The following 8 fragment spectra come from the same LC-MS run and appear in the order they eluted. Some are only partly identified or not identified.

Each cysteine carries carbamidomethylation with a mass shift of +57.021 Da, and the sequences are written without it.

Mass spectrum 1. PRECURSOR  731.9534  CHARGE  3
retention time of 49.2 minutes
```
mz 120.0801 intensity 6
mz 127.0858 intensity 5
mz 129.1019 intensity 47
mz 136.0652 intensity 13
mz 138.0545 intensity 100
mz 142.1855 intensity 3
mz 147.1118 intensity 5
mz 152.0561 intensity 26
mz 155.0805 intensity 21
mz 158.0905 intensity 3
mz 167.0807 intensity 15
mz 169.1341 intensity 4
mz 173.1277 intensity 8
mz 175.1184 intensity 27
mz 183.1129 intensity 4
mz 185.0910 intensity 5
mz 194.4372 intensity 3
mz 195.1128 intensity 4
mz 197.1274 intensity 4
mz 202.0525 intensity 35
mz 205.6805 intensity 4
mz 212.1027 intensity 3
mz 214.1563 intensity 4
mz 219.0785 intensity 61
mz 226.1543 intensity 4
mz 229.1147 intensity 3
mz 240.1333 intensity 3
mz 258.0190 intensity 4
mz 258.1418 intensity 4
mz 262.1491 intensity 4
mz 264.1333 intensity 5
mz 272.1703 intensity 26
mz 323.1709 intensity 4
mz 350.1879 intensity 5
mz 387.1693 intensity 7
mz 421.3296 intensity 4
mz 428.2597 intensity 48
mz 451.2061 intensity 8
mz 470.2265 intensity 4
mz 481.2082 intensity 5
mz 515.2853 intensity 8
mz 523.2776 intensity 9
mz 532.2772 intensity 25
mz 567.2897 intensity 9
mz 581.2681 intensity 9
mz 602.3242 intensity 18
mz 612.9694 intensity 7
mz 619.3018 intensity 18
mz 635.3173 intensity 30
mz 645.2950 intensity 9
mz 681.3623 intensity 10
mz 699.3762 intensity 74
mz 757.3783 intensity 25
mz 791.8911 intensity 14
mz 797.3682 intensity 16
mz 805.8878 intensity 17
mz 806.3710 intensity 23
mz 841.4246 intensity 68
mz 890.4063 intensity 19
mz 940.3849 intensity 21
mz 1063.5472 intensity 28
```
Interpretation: AM[+15.9949]VS[+79.9663]PFHS[+79.9663]PPST[+79.9663]PSSPGVR [toss-up] / AM[+15.9949]VS[+79.9663]PFHS[+79.9663]PPS[+79.9663]TPSSPGVR [long shot]
The doubt is over which residue is modified.
Source protein: CapZ-interacting protein (RCSD1, Q6JBY9)
Observed mass: 2192.838 Da
Fragment assignments (best match): Imm-F (120.08), b2-CH4SO (155.08), y1-NH3 (158.09), y1 (175.12), b2 (219.08), y7^2+ (350.19), b4-H3PO4 (387.17), y4 (428.26), y5 (515.29), y11-H3PO4^2+ (532.28), y11^2+ (581.27), y6 (602.32), y7-H2O (681.36), y7 (699.38), y15-H3PO4^2+ (806.37), y11-H3PO4 (1063.55)

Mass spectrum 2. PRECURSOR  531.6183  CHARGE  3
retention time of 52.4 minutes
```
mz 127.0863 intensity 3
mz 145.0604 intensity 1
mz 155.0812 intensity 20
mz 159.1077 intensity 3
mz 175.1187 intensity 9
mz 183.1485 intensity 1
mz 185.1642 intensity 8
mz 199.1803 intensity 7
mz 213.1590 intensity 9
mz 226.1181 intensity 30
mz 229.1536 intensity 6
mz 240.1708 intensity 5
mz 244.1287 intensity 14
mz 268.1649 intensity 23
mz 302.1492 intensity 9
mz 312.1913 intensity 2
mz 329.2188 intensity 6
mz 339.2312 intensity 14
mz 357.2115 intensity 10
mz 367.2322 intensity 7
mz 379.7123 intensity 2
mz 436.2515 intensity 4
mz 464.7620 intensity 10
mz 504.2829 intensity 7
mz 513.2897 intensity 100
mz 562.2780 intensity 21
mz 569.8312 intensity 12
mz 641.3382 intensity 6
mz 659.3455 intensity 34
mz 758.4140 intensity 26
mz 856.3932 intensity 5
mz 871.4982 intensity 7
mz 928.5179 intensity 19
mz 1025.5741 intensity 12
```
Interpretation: no reliable match
Observed mass: 1591.833 Da

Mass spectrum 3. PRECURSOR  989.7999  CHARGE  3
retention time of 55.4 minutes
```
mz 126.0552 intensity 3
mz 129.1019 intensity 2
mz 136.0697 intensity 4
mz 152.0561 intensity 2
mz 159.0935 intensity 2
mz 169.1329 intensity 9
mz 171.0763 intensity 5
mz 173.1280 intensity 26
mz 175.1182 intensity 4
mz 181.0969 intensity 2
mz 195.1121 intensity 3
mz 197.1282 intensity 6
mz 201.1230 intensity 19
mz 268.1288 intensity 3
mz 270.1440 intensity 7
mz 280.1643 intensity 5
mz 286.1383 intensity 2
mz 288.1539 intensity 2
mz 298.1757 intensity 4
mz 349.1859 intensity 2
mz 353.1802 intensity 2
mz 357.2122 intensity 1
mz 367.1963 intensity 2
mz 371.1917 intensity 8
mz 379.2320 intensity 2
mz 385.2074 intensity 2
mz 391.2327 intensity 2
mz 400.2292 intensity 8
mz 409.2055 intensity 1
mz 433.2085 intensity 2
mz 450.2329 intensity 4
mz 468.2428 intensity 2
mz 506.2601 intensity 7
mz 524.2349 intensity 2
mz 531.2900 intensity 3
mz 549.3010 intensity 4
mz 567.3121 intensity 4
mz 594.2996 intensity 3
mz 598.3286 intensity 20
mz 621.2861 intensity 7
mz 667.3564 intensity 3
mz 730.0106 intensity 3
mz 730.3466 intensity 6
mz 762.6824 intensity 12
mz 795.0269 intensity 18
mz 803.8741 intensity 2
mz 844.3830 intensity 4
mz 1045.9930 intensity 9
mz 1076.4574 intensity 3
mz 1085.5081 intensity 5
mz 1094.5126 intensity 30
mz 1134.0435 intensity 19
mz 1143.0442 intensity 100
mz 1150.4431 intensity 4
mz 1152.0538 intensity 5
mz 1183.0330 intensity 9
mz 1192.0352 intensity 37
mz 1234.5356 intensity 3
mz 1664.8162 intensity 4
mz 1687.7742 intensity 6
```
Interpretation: TVSTPVPPPVDDTWLQSASSHS[+79.9663]PTPQR [likely] / TVSTPVPPPVDDTWLQSASS[+79.9663]HSPTPQR [long shot] / TVSTPVPPPVDDTWLQSAS[+79.9663]SHSPTPQR [long shot]
The doubt is over which residue is modified.
Source protein: Dynamin-2 (DNM2, P50570)
Observed mass: 2966.378 Da
Fragment assignments (best match): Imm-W (159.09), internal-PV-CO (169.13), a2 (173.13), y1 (175.12), internal-PP (195.11), internal-PV (197.13), b2 (201.12), internal-STP-H2O (268.13), b3-H2O (270.14), internal-TPV-H2O (280.16), internal-STP (286.14), b3 (288.15), internal-TPV (298.18), b4-H2O (371.19), internal-VSTP (385.21), internal-PVPP (391.23), y3 (400.23), internal-PPVD (409.21), b5-H2O (468.24), internal-PPPVD (506.26), internal-PPVDD (524.23), b6-H2O (567.31), y5 (598.33), internal-PPPVDD (621.29), y6-H3PO4 (667.36), y19-H3PO4^2+ (1045.99), y9 (1076.46), y20-H3PO4^2+ (1094.51), y21-H3PO4^2+ (1143.04), y21-H2O^2+ (1183.03), y21^2+ (1192.04), y15-H3PO4 (1664.82)

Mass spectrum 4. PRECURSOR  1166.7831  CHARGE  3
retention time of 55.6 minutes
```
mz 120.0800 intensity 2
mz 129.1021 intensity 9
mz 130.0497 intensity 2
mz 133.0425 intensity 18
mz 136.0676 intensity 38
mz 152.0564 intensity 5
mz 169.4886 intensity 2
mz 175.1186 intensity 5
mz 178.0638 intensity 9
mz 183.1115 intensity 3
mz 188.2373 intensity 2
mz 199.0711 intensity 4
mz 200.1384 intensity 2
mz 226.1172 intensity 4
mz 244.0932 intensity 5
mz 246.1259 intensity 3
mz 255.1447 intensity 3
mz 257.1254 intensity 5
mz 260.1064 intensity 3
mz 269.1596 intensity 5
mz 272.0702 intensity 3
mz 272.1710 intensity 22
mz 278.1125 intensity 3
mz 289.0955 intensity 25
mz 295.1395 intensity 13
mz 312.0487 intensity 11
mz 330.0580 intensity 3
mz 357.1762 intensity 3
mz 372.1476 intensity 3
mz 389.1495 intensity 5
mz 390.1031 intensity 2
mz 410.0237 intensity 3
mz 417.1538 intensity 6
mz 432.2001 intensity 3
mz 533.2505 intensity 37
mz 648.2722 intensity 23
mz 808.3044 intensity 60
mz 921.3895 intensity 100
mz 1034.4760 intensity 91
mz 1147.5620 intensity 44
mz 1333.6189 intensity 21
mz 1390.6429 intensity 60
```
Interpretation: DGYET[+79.9663]DHQDYCEVCQQGGEIILCDTCPR [toss-up] / DGY[+79.9663]ETDHQDYCEVCQQGGEIILCDTCPR [long shot] / DGYETDHQDY[+79.9663]CEVCQQGGEIILCDTCPR [long shot]
The doubt is over which residue is modified.
Observed mass: 3497.327 Da
Fragment assignments (best match): Imm-C(cam) (133.04), y1 (175.12), internal-QD (244.09), y2-NH3 (255.14), internal-QQ (257.13), internal-VC (260.11), y2 (272.17), internal-CQ (289.10), internal-GGEI (357.18), internal-QGGE (372.15), internal-CEV (389.15), internal-CQQ (417.15), y3 (432.20), y4 (533.25), y5 (648.27), y6 (808.30), y7 (921.39), y8 (1034.48), y9 (1147.56), y11 (1333.62), y12 (1390.64)

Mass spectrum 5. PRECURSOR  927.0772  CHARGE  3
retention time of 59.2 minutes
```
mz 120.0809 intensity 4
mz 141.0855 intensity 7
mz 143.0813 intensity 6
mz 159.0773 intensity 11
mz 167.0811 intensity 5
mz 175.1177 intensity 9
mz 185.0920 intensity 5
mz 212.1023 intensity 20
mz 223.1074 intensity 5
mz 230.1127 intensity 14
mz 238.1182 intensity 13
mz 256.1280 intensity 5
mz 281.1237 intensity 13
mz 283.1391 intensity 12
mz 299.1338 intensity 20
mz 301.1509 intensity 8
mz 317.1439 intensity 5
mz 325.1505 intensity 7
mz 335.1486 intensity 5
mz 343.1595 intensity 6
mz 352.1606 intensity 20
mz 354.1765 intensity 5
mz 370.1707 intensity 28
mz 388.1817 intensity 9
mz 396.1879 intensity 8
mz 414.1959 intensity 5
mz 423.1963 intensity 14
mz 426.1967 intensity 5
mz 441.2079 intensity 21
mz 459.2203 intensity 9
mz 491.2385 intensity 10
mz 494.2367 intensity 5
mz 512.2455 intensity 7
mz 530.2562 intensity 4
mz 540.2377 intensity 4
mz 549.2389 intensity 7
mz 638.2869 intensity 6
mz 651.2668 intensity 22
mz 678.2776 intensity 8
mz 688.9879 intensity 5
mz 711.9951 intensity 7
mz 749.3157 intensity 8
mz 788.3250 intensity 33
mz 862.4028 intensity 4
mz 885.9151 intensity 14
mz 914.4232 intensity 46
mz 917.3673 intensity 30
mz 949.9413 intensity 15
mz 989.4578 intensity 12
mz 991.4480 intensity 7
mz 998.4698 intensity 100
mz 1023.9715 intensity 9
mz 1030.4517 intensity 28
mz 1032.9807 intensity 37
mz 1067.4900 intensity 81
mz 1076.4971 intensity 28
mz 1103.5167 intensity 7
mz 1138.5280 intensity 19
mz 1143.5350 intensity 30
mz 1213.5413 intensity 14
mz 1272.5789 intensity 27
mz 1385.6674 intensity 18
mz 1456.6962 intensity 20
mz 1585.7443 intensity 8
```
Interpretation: ASASAAASS[+79.9663]PAGGGAEALELLEHCGVCR [near certain]
Theoretical neutral mass: 2778.2102 Da
Explained intensity: 68%
Source protein: Transcription intermediary factor 1-beta (TRIM28, Q13263)
Observed mass: 2778.210 Da
Residues whose order the peaks leave open: A1-S2, S8-S9, G13-A15, G25-V26
Fragment assignments: internal-AA (143.08), b2 (159.08), y1 (175.12), b3-H2O (212.10), b3 (230.11), internal-PAGG (283.14), b4-H2O (299.13), internal-ASAA (301.15), b4 (317.14), y2 (335.15), b5-H2O (370.17), b5 (388.18), b6-H2O (441.21), b6 (459.22), y4 (491.24), b7-H2O (512.25), b7 (530.26), y5 (651.27), y6 (788.33), y16^2+ (885.92), y17^2+ (914.42), y7 (917.37), y18^2+ (949.94), y19-H2O^2+ (989.46), y19^2+ (998.47), y8 (1030.45), y20-H3PO4^2+ (1032.98), y21-H3PO4^2+ (1076.50), y9 (1143.54), y10 (1272.58), y11 (1385.67), y12 (1456.70), y13 (1585.74)

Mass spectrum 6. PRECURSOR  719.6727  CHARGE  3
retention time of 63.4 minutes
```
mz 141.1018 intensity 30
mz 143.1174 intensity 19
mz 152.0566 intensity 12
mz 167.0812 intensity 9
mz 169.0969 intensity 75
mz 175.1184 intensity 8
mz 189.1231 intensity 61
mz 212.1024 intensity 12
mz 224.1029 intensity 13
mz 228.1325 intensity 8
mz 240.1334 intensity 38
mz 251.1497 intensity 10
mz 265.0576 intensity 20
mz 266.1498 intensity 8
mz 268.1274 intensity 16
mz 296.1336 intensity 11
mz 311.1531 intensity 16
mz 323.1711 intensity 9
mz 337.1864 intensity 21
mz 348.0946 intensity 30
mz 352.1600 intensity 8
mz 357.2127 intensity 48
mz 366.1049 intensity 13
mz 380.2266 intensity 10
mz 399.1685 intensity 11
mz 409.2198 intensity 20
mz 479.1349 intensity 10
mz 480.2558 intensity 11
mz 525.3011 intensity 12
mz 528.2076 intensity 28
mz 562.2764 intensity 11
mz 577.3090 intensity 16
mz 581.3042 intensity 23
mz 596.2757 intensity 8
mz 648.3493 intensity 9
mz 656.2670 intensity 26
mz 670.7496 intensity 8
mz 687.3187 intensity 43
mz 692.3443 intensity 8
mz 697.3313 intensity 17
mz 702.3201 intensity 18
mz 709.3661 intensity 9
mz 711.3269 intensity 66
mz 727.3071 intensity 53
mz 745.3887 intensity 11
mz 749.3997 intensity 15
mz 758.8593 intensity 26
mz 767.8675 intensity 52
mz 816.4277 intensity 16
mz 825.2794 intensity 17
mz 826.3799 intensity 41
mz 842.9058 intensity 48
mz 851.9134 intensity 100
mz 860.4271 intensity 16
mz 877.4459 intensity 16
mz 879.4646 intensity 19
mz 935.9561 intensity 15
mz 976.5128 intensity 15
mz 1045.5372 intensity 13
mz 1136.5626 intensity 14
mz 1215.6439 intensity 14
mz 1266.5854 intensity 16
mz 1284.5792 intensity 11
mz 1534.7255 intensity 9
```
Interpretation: S[+79.9663]PTMEQAVQTASAHLPAPAAV [near certain]
Theoretical neutral mass: 2155.9973 Da
Explained intensity: 64%
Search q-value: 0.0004
Source protein: Protein LSM14 homolog A (LSM14A, Q8ND56)
Observed mass: 2155.996 Da
Residues whose order the peaks leave open: S1-P2, M4-A7, V8-L15, P16-A17, P18-A19, A20-V21
Fragment assignments: internal-PA-CO (141.10), b2-H3PO4 (167.08), internal-PA (169.10), y2 (189.12), internal-VQ (228.13), internal-APA (240.13), internal-HL (251.15), b2 (265.06), internal-PAP (266.15), b3-H3PO4 (268.13), internal-SAH (296.13), internal-PAPA (337.19), b3-H2O (348.09), y4 (357.21), b3 (366.10), b4-H3PO4 (399.17), internal-SAHL (409.22), b4-H2O (479.13), y6 (525.30), b5-H3PO4 (528.21), b6-H3PO4 (656.27), b14-H3PO4^2+ (711.33), b7-H3PO4 (727.31), b15-H3PO4^2+ (767.87), b7 (825.28), b8-H3PO4 (826.38), b17-H3PO4^2+ (851.91), b19-H3PO4^2+ (935.96), y13-H2O (1215.64), b13-H3PO4 (1284.58), b15-H3PO4 (1534.73)

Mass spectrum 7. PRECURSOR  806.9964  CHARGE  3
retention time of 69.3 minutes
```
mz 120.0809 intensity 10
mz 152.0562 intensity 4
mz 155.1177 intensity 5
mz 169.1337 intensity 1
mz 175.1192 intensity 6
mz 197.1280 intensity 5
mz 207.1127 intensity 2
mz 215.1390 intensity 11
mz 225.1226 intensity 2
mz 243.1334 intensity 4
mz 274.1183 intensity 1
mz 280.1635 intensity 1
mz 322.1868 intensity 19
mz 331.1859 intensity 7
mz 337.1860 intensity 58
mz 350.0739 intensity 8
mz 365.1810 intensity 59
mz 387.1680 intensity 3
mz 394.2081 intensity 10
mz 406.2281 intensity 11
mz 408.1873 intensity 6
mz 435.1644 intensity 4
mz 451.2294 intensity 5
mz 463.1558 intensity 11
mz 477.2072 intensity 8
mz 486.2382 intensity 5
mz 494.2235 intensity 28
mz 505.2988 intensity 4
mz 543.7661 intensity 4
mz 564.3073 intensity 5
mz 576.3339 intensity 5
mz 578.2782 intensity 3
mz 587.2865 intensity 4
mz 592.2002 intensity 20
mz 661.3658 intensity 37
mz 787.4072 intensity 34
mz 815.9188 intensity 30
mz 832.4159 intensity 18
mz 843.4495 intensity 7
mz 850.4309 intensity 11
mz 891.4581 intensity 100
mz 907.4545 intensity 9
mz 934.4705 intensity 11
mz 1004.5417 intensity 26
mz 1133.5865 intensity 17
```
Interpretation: ELS[+79.9663]NS[+79.9663]PLRENSFGS[+79.9663]PLEFR [very likely]
Theoretical neutral mass: 2417.9695 Da
Explained intensity: 30%
Source protein: Serine/arginine repetitive matrix protein 2 (SRRM2, Q9UQ35)
Observed mass: 2417.967 Da
Residues whose order the peaks leave open: E1-L2, S3-S14
Fragment assignments: Imm-F (120.08), y1 (175.12), a2 (215.14), b2-H2O (225.12), b2 (243.13), y2 (322.19), y5^2+ (331.19), y7-H3PO4^2+ (394.21), internal-GS[+79.9663]PL (435.16), y3 (451.23), y4 (564.31), y5 (661.37), y7-H3PO4 (787.41), y14-H3PO4^2+ (815.92), y8-H3PO4 (934.47)

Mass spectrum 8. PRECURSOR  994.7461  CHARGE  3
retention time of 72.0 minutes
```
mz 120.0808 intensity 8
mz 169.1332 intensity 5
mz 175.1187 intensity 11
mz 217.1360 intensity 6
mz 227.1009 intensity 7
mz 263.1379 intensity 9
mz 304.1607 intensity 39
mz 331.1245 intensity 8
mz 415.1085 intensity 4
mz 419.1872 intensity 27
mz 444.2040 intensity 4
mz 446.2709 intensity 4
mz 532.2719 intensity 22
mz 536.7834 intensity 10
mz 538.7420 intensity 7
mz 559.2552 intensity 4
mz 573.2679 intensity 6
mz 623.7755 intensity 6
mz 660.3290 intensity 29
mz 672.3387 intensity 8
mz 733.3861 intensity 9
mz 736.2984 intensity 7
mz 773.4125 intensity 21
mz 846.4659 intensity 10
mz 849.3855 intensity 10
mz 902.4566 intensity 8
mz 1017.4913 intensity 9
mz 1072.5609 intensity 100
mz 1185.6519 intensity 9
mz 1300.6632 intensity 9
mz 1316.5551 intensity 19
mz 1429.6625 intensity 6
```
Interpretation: LMAEQVM[+15.9949]EDEFDLDS[+79.9663]DDELQIDER picked at isotope +1 [very likely]
Theoretical neutral mass: 2980.1879 Da
Explained intensity: 48%
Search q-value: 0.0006
Source protein: Histone lysine demethylase PHF8 (PHF8, Q9UPP1)
Observed mass: 2981.216 Da (M+1 peak)
Residues whose order the peaks leave open: L1-Q5, M7-D16
Fragment assignments: Imm-F (120.08), y1 (175.12), a2 (217.14), y2 (304.16), y3 (419.19), y4 (532.27), b5 (573.27), y5 (660.33), b6 (672.34), y6 (773.41), y7 (902.46), y8 (1017.49), y11-H3PO4 (1316.56)

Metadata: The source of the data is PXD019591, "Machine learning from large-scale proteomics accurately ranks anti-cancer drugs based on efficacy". Origin (species): Homo sapiens. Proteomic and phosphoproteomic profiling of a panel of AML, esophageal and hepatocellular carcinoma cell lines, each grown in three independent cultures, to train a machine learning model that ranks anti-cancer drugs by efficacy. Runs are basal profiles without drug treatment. Recorded for this sample: material: cancer cell line. Digested with trypsin. Spectra from Q Exactive Plus.